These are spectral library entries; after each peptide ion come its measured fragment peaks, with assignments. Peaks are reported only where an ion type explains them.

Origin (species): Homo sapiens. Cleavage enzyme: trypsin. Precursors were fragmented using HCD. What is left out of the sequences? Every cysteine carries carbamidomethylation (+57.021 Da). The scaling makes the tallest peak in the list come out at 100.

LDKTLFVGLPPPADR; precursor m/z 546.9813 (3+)
120.082 17 imm. F
141.103 3 internal PA-CO
158.093 3 y_1-NH3
167.118 4 internal PP-CO
169.098 3 internal PA
175.120 50 y_1
187.145 4 internal TL-CO
195.114 8 internal PP
215.140 4 internal TL
219.150 8 internal FV-CO
229.623 10 y_4^2+
233.166 4 internal LF-CO
247.146 4 internal FV
261.161 3 internal LF
278.149 55 y_5^2+
284.126 5 internal PAD
304.167 3 internal FVG
326.676 42 y_6^2+
357.215 3 b_3
361.185 5 y_3
362.212 4 internal TLF
381.178 11 internal PPAD
441.210 4 y_4-NH3
458.237 72 y_4
478.232 13 internal PPPAD
537.280 12 y_5-H2O
555.291 64 y_5
634.333 20 y_6-H2O
652.344 100 y_6
718.421 5 b_6
822.450 6 y_8
856.497 6 b_8-H2O
874.512 16 b_8
987.587 3 b_9
Conf.: very high

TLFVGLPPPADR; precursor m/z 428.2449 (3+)
120.082 24 imm. F
158.093 4 y_1-NH3
167.119 3 internal PP-CO
169.098 4 internal PA
175.120 52 y_1
187.145 47 a_2
195.114 5 internal PP
215.140 13 b_2
219.150 25 internal FV-CO
229.623 7 y_4^2+
233.166 5 internal LF-CO
247.145 14 internal FV
261.161 7 internal LF
273.120 4 y_2-NH3
278.149 32 y_5^2+
284.125 7 internal PAD
304.167 17 internal FVG
308.199 4 internal LPP
326.675 14 y_6^2+
344.199 6 b_3-H2O
361.185 8 y_3
362.207 4 b_3
367.235 3 internal VGLP
381.178 11 internal PPAD
441.209 7 y_4-NH3
458.238 100 y_4
478.231 5 internal PPPAD
490.304 4 a_5
500.289 15 b_5-H2O
518.301 6 b_5
537.280 16 y_5-H2O
555.291 57 y_5
613.374 7 b_6-H2O
634.336 6 y_6-H2O
652.344 25 y_6
822.448 4 y_8
Conf.: very high